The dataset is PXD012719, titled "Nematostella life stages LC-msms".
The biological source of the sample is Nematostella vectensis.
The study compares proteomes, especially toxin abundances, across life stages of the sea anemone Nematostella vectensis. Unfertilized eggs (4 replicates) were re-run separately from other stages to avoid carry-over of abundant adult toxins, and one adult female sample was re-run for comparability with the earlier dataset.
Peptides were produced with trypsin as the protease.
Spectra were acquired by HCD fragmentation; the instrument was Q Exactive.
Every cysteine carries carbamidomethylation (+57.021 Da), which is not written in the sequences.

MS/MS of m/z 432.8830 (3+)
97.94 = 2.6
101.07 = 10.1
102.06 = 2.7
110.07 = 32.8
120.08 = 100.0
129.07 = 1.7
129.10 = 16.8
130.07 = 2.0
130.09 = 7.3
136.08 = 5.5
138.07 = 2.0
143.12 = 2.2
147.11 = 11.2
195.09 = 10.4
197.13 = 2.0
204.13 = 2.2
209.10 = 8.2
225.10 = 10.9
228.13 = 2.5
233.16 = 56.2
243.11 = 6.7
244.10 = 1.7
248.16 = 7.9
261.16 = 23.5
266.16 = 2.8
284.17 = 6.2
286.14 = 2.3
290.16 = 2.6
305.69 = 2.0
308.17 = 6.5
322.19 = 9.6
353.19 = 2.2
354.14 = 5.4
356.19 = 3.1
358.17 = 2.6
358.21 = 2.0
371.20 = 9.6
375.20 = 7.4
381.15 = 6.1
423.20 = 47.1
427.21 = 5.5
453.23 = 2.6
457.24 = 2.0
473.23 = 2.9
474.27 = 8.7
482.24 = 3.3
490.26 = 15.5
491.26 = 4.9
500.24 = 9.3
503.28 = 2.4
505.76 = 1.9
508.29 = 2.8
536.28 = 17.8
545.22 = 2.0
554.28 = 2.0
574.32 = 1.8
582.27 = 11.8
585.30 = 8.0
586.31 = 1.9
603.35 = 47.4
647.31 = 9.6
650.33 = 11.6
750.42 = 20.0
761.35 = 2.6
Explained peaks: 147.11 -> y1 +K | 284.17 -> y2 +H | 371.20 -> y3 +S | 500.24 -> y4 +E | 647.31 -> y5 +F | 761.35 -> y6 +N | 195.09 -> b2 +HG | 308.17 -> b3 +L | 423.20 -> b4 +D | 536.28 -> b5 +L | 650.33 -> b6 +N | 129.10 -> y1-18 | 130.09 -> y1-17 | 266.16 -> y2-18 | 353.19 -> y3-18 | 482.24 -> y4-18 | 290.16 -> b3-18 | 508.29 -> a5 | 427.21 -> prec-17^3 | 225.10 -> int(SH) | 228.13 -> int(LN) | 286.14 -> int(GLD) | 354.14 -> int(ESH) | 102.06 -> imm(E) | 110.07 -> imm(H) | 120.08 -> imm(F)
Putative peptide: HGLDLNFESHK
Match confidence: very high, 99%
Runners-up: nothing close
Modifications: none
Calculated monoisotopic mass: 1295.6258 Da
Matched intensity: 53%
Cleavages seen: 9 of 10
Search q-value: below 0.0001
Residues whose order the peaks leave open: H1-G2
Apparently also in the isolation window: AHIMEIQVNGGK, charge 3, m/z 432.90; its peaks: 204.13 -> y2 | 209.10 -> b2 | 261.16 -> y3 | 322.19 -> b3 | 375.20 -> y4 | 453.23 -> b4 | 474.27 -> y5 | 582.27 -> b5